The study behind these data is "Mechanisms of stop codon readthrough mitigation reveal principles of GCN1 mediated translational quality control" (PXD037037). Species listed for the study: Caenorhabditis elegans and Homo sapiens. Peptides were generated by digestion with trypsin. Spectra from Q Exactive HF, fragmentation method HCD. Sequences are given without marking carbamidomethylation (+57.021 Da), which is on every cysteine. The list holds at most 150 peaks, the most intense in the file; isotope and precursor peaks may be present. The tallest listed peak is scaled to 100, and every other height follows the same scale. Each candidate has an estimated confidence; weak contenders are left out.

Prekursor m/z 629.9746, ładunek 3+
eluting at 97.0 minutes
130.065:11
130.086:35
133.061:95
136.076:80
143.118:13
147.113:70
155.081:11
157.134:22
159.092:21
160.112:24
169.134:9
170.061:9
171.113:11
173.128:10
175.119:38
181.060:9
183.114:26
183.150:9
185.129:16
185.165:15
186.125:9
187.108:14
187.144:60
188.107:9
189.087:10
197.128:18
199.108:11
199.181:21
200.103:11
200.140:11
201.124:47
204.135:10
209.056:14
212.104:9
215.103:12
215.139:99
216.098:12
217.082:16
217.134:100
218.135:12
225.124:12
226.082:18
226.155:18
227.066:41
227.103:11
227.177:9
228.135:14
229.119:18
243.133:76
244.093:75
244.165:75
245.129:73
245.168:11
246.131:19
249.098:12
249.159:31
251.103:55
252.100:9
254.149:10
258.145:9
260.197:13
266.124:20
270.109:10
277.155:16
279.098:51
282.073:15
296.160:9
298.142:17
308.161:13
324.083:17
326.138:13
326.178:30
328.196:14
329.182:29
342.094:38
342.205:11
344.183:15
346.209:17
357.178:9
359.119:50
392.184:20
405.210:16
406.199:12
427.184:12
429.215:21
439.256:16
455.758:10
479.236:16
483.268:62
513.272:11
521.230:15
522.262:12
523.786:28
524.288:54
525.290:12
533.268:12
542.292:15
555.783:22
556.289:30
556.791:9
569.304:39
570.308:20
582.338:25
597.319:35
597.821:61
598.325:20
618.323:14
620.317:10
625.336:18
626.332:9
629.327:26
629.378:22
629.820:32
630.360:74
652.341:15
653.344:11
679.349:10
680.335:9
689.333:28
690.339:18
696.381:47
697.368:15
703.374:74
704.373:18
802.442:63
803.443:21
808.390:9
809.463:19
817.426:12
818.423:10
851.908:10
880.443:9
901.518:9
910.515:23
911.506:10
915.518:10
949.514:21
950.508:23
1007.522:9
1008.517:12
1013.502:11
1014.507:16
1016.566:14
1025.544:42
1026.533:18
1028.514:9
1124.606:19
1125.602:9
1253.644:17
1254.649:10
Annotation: 136.08 imm Y, 244.09 b2, 147.11 y1, 483.27 y4, 359.12 b3, 696.38 y6, 201.12 y2-NH3, 1025.54 y9, 227.07 b2-NH3, 342.09 b3-NH3, 130.09 y1-NH3, 329.18 y3-NH3, 582.34 y5, 910.52 y8, 392.18 internal DYL, 1124.61 y10, 809.46 y7, 226.08 b2-H2O, 346.21 y3, 1253.64 y11, 479.24 internal NVHQ, 328.20 y3-H2O, 618.32 y11-H2O(2+), 406.20 internal YLE, 216.10 a2, 1008.52 y9-NH3, 513.27 y9(2+), 342.21 internal LEV, 200.14 y2-H2O, 455.76 y8(2+), 1254.65 y11 13C, 679.35 y6-NH3, 1125.60 y10 13C, 1007.52 y9-H2O
Hits: {"DQDYLEVDTLNVHQAK": "firm, 99%"}
Elemental formula: C81H126N22O30
Calculated mass: 1886.9010 Da
Error: +0.5 ppm
Matched intensity: 27%
Protein match: LRRCT domain-containing protein (lron-8, Q9N5D7)
Location: 43-58
Taxon: Caenorhabditis elegans
Precursor neutral mass: 1886.902 Da